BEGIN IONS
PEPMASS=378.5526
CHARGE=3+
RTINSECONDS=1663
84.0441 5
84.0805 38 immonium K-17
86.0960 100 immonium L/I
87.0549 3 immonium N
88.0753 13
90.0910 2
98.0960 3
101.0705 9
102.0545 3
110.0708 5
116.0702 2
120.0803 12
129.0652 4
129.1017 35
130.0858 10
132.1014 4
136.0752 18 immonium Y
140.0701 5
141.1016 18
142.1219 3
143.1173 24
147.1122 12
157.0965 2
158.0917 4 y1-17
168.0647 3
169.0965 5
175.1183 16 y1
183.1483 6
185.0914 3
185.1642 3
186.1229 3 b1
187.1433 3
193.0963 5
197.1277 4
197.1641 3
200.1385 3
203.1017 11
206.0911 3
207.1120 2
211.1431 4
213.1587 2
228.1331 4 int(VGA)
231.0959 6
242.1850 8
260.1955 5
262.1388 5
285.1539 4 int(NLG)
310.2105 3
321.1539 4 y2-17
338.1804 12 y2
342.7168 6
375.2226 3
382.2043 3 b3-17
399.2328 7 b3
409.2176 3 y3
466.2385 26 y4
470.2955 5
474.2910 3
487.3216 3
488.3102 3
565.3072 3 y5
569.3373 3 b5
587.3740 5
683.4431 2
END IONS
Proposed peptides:
  [Carbamidomethyl]-KVNLGVGAYR (prob. 75%)
Measured neutral mass: 1132.636 Da

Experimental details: The peptides result from digestion with trypsin. Fragmentation was done with HCD.